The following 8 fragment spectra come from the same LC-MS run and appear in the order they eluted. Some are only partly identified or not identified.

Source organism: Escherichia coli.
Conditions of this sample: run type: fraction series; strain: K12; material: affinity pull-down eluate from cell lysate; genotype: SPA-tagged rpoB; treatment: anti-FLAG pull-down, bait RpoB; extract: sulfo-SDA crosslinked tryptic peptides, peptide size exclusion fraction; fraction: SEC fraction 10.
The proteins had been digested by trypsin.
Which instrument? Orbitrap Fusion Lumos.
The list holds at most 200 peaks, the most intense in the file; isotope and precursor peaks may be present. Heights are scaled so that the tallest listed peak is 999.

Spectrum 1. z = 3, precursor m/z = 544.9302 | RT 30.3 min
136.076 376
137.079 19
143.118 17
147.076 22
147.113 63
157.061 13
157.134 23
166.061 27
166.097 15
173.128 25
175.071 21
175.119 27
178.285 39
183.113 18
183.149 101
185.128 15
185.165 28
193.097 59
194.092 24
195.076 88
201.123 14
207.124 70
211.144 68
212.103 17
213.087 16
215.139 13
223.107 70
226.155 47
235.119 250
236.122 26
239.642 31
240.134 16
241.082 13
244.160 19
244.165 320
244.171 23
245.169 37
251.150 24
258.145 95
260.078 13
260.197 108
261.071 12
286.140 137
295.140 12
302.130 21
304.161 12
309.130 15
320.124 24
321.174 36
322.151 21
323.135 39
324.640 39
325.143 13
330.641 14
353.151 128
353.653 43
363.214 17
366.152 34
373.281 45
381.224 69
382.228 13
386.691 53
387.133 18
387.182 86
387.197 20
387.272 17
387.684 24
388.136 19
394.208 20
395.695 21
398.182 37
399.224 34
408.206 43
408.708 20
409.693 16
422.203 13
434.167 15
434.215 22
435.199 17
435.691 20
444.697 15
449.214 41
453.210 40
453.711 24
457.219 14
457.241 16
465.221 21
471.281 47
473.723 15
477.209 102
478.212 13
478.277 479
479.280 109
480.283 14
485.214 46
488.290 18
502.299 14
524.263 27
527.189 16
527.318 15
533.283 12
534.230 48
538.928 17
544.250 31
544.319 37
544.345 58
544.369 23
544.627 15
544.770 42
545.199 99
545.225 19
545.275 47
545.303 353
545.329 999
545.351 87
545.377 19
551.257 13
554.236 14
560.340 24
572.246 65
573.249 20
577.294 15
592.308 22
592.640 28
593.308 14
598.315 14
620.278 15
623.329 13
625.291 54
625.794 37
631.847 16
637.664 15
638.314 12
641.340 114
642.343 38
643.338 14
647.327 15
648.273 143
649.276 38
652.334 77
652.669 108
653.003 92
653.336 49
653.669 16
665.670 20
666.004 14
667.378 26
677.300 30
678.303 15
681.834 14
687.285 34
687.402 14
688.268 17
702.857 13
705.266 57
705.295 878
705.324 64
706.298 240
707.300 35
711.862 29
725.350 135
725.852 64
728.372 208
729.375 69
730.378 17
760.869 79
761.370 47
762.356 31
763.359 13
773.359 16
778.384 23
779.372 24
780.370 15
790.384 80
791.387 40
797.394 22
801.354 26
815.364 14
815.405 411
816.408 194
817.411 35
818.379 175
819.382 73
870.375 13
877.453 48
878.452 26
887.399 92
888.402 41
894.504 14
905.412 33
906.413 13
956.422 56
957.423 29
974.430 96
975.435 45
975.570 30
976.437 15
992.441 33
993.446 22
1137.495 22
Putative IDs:
  (-17.03)-QEVHGNGLSSYPHPK 0.99
Peaks accounted for: 136.08 is immonium Y | 137.08 is immonium Y isotope | 147.08 is int(SS-28) | 147.11 is y1 | 157.06 is int(SS-18) | 173.13 is int(LS-28) | 175.07 is int(SS) | 183.11 is int(LS-18) | 201.12 is int(LS) | 207.12 is int(PH-28) | 213.09 is a2 | 226.16 is y2-18 | 235.12 is int(PH) | 236.12 is int(PH) isotope | 239.64 is y4(2+) | 240.13 is int(GLS-18) | 241.08 is b2 | 244.17 is y2 | 245.17 is y2 isotope | 258.15 is int(GLS) | 309.13 is int(HGN) | 321.17 is y5(2+) | 324.64 is b6(2+) | 325.14 is b6(2+) isotope | 353.15 is b7(2+) | 353.65 is b7(2+) isotope | 363.21 is y3-18 | 366.15 is int(HGNG) | 381.22 is y3 | 382.23 is y3 isotope | 398.18 is int(YPH) | 408.21 is y7(2+) | 408.71 is y7(2+) isotope | 409.69 is b8(2+) | 444.70 is b9-17(2+) | 449.21 is a4 | 453.21 is b9(2+) | 453.71 is b9(2+) isotope | 477.21 is b4 | 478.21 is b4 isotope | 478.28 is y4 | 479.28 is y4 isotope | 480.28 is y4 2nd isotope | 485.21 is int(SYPH) | 534.23 is b5 | 538.93 is prec-18(3+) | 620.28 is a6 | 638.31 is y12-18(2+) | 641.34 is y5 | 642.34 is y5 isotope | 648.27 is b6 | 649.28 is b6 isotope | 677.30 is a7 | 678.30 is a7 isotope | 687.29 is b7-18 | 688.27 is b7-17 | 705.30 is b7 | 706.30 is b7 isotope | 707.30 is b7 2nd isotope | 728.37 is y6 | 729.38 is y6 isotope | 730.38 is y6 2nd isotope | 790.38 is a8 | 791.39 is a8 isotope | 797.39 is y7-18 | 801.35 is b8-17 | 815.41 is y7 | 816.41 is y7 isotope | 817.41 is y7 2nd isotope | 818.38 is b8 | 819.38 is b8 isotope | 887.40 is b9-18 | 888.40 is b9-18 isotope | 905.41 is b9 | 906.41 is b9 isotope | 974.43 is b10-18 | 975.44 is b10-18 isotope | 976.44 is b10-18 2nd isotope | 992.44 is b10 | 993.45 is b10 isotope | 1137.50 is b11-18

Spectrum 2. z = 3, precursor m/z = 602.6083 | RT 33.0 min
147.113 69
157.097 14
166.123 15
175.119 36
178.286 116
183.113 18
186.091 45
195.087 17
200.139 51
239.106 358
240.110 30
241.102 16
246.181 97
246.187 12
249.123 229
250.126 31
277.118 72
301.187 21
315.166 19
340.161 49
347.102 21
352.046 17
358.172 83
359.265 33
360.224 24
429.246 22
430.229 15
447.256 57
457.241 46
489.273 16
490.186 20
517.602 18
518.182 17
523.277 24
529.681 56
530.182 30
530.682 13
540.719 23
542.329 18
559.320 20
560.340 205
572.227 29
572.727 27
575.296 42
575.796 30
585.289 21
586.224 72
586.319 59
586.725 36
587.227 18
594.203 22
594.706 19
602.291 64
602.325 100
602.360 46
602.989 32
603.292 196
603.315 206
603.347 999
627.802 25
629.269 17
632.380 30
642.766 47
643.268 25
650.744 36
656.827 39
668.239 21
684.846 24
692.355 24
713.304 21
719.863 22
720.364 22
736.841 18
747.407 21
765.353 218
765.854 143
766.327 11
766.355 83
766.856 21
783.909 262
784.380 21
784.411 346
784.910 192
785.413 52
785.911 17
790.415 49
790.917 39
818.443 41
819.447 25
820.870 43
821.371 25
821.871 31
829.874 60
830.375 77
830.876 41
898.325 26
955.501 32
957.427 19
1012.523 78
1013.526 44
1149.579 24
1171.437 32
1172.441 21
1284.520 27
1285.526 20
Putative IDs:
  FEGC(+57.02)YHGHADC(+57.02)LLVK 0.99
Peaks accounted for: 147.11 is y1 | 246.18 is y2 | 249.12 is a2 | 250.13 is a2 isotope | 277.12 is b2 | 347.10 is int(EGC(+57.02)) | 359.27 is y3 | 518.18 is int(GC(+57.02)YH) | 575.30 is y10(2+) | 575.80 is y10(2+) isotope | 632.38 is y5 | 656.83 is y11(2+) | 736.84 is y12(2+) | 747.41 is y6 | 765.35 is y13(2+) | 765.85 is y13(2+) isotope | 766.36 is y13(2+) 2nd isotope | 766.86 is y13(2+) 3rd isotope | 818.44 is y7 | 819.45 is y7 isotope | 820.87 is y14-18(2+) | 821.37 is y14-18(2+) isotope | 821.87 is y14-18(2+) 2nd isotope | 829.87 is y14(2+) | 830.38 is y14(2+) isotope | 830.88 is y14(2+) 2nd isotope | 955.50 is y8 | 1012.52 is y9 | 1013.53 is y9 isotope | 1149.58 is y10

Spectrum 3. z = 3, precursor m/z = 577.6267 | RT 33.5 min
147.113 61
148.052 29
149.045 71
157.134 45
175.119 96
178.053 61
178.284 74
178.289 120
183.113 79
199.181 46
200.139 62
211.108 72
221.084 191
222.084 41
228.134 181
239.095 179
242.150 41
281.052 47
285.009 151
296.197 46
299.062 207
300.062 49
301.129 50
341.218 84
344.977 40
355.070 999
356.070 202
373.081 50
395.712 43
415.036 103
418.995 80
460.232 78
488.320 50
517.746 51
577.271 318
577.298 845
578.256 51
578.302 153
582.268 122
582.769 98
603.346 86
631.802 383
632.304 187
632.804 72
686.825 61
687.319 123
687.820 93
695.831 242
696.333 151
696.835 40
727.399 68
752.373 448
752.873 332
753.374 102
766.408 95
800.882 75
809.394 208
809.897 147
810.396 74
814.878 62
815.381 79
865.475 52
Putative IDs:
  LNLQVEDETRTQER 0.99
Peaks accounted for: 175.12 is y1 | 200.14 is a2 | 211.11 is b2-17 | 228.13 is b2 | 242.15 is int(LQ) | 341.22 is b3 | 395.71 is y6(2+) | 460.23 is y7(2+) | 517.75 is y8(2+) | 582.27 is y9(2+) | 582.77 is y9(2+) isotope | 631.80 is y10(2+) | 632.30 is y10(2+) isotope | 632.80 is y10(2+) 2nd isotope | 686.83 is y11-18(2+) | 687.32 is y11-17(2+) | 687.82 is y11-17(2+) isotope | 695.83 is y11(2+) | 696.33 is y11(2+) isotope | 696.84 is y11(2+) 2nd isotope | 752.37 is y12(2+) | 752.87 is y12(2+) isotope | 753.37 is y12(2+) 2nd isotope | 800.88 is y13-17(2+) | 809.39 is y13(2+) | 809.90 is y13(2+) isotope | 810.40 is y13(2+) 2nd isotope

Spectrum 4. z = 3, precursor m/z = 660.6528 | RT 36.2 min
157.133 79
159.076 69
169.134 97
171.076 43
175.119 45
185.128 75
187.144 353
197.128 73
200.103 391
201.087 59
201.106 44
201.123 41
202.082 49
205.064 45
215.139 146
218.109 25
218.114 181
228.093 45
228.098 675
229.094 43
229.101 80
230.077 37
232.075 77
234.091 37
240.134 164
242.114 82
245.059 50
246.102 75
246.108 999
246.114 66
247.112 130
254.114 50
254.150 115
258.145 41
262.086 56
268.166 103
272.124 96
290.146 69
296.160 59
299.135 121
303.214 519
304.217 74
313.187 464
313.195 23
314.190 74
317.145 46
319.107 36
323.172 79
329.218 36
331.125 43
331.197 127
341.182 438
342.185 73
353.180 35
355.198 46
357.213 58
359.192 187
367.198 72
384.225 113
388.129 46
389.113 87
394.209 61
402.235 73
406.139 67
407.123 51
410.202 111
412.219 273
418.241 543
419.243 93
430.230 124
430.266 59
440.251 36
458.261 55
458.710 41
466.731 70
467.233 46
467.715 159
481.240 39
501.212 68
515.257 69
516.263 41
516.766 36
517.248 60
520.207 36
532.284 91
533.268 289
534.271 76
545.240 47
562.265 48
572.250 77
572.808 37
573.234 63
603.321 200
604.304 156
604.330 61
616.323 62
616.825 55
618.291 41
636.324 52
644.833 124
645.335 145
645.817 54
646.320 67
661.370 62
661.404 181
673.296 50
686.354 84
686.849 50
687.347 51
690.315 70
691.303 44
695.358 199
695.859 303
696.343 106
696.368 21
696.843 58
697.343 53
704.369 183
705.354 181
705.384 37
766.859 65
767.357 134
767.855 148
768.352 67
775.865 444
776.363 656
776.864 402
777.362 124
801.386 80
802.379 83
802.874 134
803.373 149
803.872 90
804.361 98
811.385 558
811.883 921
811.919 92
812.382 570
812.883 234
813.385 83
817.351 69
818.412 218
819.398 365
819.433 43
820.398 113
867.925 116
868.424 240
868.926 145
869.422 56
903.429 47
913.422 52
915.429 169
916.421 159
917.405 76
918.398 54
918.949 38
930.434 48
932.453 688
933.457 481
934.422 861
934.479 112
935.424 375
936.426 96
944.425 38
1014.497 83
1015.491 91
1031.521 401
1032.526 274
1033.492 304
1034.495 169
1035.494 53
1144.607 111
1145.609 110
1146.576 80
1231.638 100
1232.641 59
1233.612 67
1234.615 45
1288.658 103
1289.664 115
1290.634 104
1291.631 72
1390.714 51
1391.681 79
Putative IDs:
  ENWAFTSLGILGNDDTAR 0.40
  other 0.60
Peaks accounted for: 175.12 is y1 | 501.21 is b4 | 572.81 is y11(2+) | 616.32 is y12(2+) | 616.83 is y12(2+) isotope | 673.30 is y6-18 | 691.30 is y6 | 1014.50 is y10-17 | 1015.49 is y10-17 isotope | 1031.52 is y10 | 1032.53 is y10 isotope | 1144.61 is y11 | 1145.61 is y11 isotope | 1231.64 is y12 | 1232.64 is y12 isotope | 1289.66 is b12

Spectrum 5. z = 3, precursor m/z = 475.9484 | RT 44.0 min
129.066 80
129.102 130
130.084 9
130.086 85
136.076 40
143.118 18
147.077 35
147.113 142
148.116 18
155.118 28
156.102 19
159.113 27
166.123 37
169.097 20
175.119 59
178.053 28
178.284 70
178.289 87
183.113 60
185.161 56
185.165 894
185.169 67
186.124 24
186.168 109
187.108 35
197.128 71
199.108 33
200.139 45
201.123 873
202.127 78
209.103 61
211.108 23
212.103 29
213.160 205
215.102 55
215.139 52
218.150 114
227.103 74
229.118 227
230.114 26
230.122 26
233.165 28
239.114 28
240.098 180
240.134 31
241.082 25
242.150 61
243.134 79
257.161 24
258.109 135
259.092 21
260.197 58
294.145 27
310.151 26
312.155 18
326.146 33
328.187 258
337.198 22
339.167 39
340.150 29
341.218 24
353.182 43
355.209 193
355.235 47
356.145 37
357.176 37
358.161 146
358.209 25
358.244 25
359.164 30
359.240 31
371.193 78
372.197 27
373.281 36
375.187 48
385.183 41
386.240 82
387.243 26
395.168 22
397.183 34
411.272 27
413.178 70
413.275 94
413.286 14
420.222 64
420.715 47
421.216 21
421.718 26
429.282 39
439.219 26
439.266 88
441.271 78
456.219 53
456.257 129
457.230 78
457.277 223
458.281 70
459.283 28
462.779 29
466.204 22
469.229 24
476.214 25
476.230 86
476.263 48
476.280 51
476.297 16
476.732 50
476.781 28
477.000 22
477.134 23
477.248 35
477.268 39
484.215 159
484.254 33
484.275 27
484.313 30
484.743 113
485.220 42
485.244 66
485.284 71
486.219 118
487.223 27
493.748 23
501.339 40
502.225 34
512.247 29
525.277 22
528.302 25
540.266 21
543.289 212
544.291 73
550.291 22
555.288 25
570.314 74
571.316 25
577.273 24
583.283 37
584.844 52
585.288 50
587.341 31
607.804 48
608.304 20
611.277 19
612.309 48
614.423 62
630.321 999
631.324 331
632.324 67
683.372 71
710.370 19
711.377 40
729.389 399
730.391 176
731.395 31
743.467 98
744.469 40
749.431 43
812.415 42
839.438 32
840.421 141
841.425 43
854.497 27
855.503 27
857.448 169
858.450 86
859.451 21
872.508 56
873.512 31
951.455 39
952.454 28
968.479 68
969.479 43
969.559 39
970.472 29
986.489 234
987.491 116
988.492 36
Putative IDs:
  KGTVAPEELQLIK 0.90
Peaks accounted for: 129.10 is y1-18 | 130.09 is y1-17 | 147.11 is y1 | 148.12 is y1 isotope | 169.10 is b2-17 | 186.12 is b2 | 260.20 is y2 | 358.24 is a4 | 373.28 is y3 | 386.24 is b4 | 387.24 is b4 isotope | 429.28 is a5 | 439.27 is b5-18 | 457.28 is b5 | 458.28 is b5 isotope | 459.28 is b5 2nd isotope | 484.31 is y4-17 | 485.28 is y8(2+) | 501.34 is y4 | 614.42 is y5 | 683.37 is b7 | 743.47 is y6 | 744.47 is y6 isotope | 812.42 is b8 | 854.50 is y7-18 | 855.50 is y7-18 isotope | 872.51 is y7 | 873.51 is y7 isotope | 969.56 is y8

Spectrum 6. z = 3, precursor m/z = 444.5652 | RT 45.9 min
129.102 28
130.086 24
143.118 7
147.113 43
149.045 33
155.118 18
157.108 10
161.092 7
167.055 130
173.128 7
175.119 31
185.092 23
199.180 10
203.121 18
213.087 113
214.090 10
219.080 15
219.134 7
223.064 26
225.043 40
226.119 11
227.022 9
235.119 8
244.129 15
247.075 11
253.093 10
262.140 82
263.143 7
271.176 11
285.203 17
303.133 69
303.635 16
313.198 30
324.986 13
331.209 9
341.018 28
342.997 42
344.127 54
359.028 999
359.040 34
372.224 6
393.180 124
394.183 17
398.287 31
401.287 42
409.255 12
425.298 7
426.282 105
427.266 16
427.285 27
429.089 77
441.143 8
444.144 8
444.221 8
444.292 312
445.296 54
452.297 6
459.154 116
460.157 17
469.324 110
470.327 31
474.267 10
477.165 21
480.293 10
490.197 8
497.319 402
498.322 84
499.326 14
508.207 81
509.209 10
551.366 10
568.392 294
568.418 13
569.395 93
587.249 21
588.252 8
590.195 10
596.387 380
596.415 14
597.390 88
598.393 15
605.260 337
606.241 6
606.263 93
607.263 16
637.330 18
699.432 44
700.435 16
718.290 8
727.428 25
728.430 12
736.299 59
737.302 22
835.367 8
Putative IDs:
  RGVLAVMPDMDK 0.99
Peaks accounted for: 129.10 is y1-18 | 130.09 is y1-17 | 147.11 is y1 | 185.09 is int(PD-28) | 213.09 is int(PD) | 214.09 is int(PD) isotope | 219.08 is int(DM-28) | 244.13 is y2-18 | 247.08 is int(DM) | 262.14 is y2 | 263.14 is y2 isotope | 285.20 is a3 | 303.13 is y5(2+) | 303.64 is y5(2+) isotope | 313.20 is b3 | 344.13 is int(MPD) | 393.18 is y3 | 394.18 is y3 isotope | 398.29 is a4 | 409.26 is b4-17 | 426.28 is b4 | 427.29 is b4 isotope | 459.15 is int(PDMD) | 460.16 is int(PDMD) isotope | 469.32 is a5 | 470.33 is a5 isotope | 480.29 is b5-17 | 490.20 is y4-18 | 497.32 is b5 | 498.32 is b5 isotope | 499.33 is b5 2nd isotope | 508.21 is y4 | 509.21 is y4 isotope | 568.39 is a6 | 569.40 is a6 isotope | 587.25 is y5-18 | 588.25 is y5-18 isotope | 596.39 is b6 | 597.39 is b6 isotope | 598.39 is b6 2nd isotope | 605.26 is y5 | 606.26 is y5 isotope | 607.26 is y5 2nd isotope | 699.43 is a7 | 700.44 is a7 isotope | 718.29 is y6-18 | 727.43 is b7 | 728.43 is b7 isotope | 736.30 is y6 | 737.30 is y6 isotope | 835.37 is y7

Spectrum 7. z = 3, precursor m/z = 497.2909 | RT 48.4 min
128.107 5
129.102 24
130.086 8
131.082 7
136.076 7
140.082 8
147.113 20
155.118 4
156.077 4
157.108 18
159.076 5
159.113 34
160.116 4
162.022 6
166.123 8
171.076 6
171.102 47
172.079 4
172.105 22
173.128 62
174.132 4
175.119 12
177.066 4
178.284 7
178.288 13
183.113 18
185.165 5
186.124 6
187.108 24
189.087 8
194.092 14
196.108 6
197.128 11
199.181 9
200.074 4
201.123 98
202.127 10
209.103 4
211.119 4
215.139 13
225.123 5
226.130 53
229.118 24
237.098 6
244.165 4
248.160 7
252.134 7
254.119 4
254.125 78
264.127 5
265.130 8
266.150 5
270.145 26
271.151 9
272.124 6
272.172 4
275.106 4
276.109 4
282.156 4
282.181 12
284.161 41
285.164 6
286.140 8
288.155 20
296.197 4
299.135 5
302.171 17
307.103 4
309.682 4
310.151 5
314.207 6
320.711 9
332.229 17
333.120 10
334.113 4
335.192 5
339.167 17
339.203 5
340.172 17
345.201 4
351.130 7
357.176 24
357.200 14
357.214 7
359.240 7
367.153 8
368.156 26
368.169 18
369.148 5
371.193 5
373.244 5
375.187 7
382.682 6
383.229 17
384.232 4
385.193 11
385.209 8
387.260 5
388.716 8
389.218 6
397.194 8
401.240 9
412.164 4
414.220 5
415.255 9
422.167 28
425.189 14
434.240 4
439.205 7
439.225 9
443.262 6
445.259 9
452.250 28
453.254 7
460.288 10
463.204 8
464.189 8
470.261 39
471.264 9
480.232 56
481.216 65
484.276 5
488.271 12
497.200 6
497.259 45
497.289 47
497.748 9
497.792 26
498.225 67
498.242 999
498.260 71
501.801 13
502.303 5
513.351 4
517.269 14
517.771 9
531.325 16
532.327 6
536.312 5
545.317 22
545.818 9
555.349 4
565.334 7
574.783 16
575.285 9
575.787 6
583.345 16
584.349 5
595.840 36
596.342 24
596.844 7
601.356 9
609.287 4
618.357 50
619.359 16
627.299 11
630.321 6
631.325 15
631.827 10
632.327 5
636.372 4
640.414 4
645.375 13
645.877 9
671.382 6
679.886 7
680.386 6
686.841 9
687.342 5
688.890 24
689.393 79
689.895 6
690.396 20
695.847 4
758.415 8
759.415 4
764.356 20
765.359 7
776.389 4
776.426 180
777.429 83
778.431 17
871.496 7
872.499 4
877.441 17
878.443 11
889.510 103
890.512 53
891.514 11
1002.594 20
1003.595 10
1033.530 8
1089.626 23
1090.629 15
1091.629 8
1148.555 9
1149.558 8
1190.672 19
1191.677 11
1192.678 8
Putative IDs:
  ISVTSLISASAQGKK 0.99
Peaks accounted for: 129.10 is y1-18 | 130.09 is y1-17 | 131.08 is int(SA-28) | 147.11 is y1 | 159.08 is int(SA) | 159.11 is int(SV-28) | 160.12 is int(SV-28) isotope | 171.08 is int(TS-18) | 173.13 is a2 | 174.13 is a2 isotope | 183.11 is b2-18 | 186.12 is int(GK) | 187.11 is int(SV) | 189.09 is int(TS) | 201.12 is b2 | 202.13 is b2 isotope | 270.15 is int(SVT-18) | 271.15 is int(SVT-18) isotope | 282.18 is b3-18 | 284.16 is int(TSL-18) | 285.16 is int(TSL-18) isotope | 288.16 is int(SVT) | 296.20 is int(SLI-18) | 302.17 is int(TSL) | 309.68 is y6(2+) | 314.21 is int(SLI) | 332.23 is y3 | 345.20 is y7(2+) | 373.24 is a4 | 375.19 is int(SVTS) | 383.23 is b4-18 | 384.23 is b4-18 isotope | 388.72 is y8(2+) | 389.22 is y8(2+) isotope | 401.24 is b4 | 415.26 is int(TSLI) | 443.26 is y4-17 | 445.26 is y9(2+) | 460.29 is y4 | 470.26 is b5-18 | 471.26 is b5-18 isotope | 488.27 is b5 | 497.29 is prec(3+) | 501.80 is y10(2+) | 502.30 is y10(2+) isotope | 531.33 is y5 | 532.33 is y5 isotope | 536.31 is y11-18(2+) | 545.32 is y11(2+) | 545.82 is y11(2+) isotope | 583.35 is b6-18 | 584.35 is b6-18 isotope | 595.84 is y12(2+) | 596.34 is y12(2+) isotope | 596.84 is y12(2+) 2nd isotope | 601.36 is b6 | 618.36 is y6 | 619.36 is y6 isotope | 636.37 is y13-18(2+) | 645.38 is y13(2+) | 645.88 is y13(2+) isotope | 671.38 is y7-18 | 679.89 is y14-18(2+) | 680.39 is y14-18(2+) isotope | 688.89 is y14(2+) | 689.39 is y7 | 690.40 is y7 isotope | 758.42 is y8-18 | 759.42 is y8-18 isotope | 776.43 is y8 | 777.43 is y8 isotope | 778.43 is y8 2nd isotope | 871.50 is y9-18 | 872.50 is y9-18 isotope | 889.51 is y9 | 890.51 is y9 isotope | 891.51 is y9 2nd isotope | 1002.59 is y10 | 1003.60 is y10 isotope | 1089.63 is y11 | 1090.63 is y11 isotope | 1091.63 is y11 2nd isotope | 1190.67 is y12 | 1191.68 is y12 isotope | 1192.68 is y12 2nd isotope

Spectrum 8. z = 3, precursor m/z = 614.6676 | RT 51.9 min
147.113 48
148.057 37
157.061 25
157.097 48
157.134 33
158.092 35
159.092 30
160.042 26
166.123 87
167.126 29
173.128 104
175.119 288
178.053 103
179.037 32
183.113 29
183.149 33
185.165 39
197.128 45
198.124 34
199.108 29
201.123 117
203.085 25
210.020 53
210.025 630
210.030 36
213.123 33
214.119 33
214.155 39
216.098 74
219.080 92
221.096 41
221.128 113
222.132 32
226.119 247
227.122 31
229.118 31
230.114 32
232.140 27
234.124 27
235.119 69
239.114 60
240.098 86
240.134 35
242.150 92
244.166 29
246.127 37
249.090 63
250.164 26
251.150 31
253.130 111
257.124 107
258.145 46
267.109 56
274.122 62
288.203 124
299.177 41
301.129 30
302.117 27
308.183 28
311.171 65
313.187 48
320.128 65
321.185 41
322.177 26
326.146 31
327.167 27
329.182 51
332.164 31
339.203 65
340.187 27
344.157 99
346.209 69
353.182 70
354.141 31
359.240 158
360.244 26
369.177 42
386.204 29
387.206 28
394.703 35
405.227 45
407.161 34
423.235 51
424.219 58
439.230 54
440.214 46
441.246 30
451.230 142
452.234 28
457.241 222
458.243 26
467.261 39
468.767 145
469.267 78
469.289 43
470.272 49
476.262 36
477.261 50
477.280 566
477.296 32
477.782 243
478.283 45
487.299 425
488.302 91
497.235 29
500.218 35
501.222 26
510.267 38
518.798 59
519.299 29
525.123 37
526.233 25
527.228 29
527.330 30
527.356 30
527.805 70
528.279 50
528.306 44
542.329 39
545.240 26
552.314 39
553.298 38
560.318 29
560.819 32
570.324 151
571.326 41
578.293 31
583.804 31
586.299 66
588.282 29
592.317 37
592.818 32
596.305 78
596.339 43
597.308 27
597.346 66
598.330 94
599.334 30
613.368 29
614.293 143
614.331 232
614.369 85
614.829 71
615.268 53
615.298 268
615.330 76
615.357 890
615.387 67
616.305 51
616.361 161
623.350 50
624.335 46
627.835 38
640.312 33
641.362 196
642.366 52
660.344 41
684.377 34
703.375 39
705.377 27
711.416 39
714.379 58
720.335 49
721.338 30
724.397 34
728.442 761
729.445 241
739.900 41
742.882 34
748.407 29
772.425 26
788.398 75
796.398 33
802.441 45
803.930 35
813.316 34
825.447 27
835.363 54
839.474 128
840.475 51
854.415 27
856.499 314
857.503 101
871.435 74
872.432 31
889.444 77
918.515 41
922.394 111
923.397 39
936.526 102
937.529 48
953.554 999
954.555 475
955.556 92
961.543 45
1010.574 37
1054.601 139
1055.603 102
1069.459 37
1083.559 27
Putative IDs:
  LSQQLAM(+15.99)TPQLQQAIR 0.99
Peaks accounted for: 158.09 is y1-17 | 173.13 is a2 | 175.12 is y1 | 183.11 is b2-18 | 198.12 is int(PQ-28) | 199.11 is int(TP) | 201.12 is b2 | 214.16 is int(QL-28) | 216.10 is int(SQ) | 219.08 is int(AM(+15.99)) | 221.10 is int(M(+15.99)T-28) | 226.12 is int(PQ) | 227.12 is int(PQ) isotope | 242.15 is int(QL) | 249.09 is int(M(+15.99)T) | 257.12 is int(QQ) | 288.20 is y2 | 302.12 is int(AM(+15.99)T-18) | 308.18 is y5(2+) | 311.17 is b3-18 | 313.19 is int(QLA) | 320.13 is int(AM(+15.99)T) | 326.15 is int(SQQ-18) | 327.17 is int(TPQ) | 329.18 is b3 | 332.16 is int(LAM(+15.99)) | 339.20 is int(PQL) | 344.16 is int(SQQ) | 359.24 is y3 | 360.24 is y3 isotope | 439.23 is b4-18 | 440.21 is b4-17 | 441.25 is int(QQLA) | 457.24 is b4 | 458.24 is b4 isotope | 467.26 is int(PQLQ) | 468.77 is y8-17(2+) | 469.27 is y8-17(2+) isotope | 469.29 is y4-18 | 477.28 is y8(2+) | 477.78 is y8(2+) isotope | 478.28 is y8(2+) 2nd isotope | 487.30 is y4 | 488.30 is y4 isotope | 518.80 is y9-18(2+) | 519.30 is y9-18(2+) isotope | 527.81 is y9(2+) | 528.31 is y9(2+) isotope | 542.33 is a5 | 552.31 is b5-18 | 553.30 is b5-17 | 570.32 is b5 | 571.33 is b5 isotope | 592.32 is y10-18(2+) | 592.82 is y10-18(2+) isotope | 598.33 is y5-17 | 599.33 is y5-17 isotope | 613.37 is a6 | 623.35 is b6-18 | 624.34 is b6-17 | 627.84 is y11-18(2+) | 641.36 is b6 | 642.37 is b6 isotope | 684.38 is y12-18(2+) | 711.42 is y6-17 | 724.40 is b7-64 | 728.44 is y6 | 729.45 is y6 isotope | 748.41 is y13-18(2+) | 788.40 is b7 | 825.45 is b8-64 | 839.47 is y7-17 | 840.48 is y7-17 isotope | 856.50 is y7 | 857.50 is y7 isotope | 871.44 is b8-18 | 872.43 is b8-18 isotope | 889.44 is b8 | 936.53 is y8-17 | 937.53 is y8-17 isotope | 953.55 is y8 | 954.56 is y8 isotope | 955.56 is y8 2nd isotope | 1054.60 is y9 | 1055.60 is y9 isotope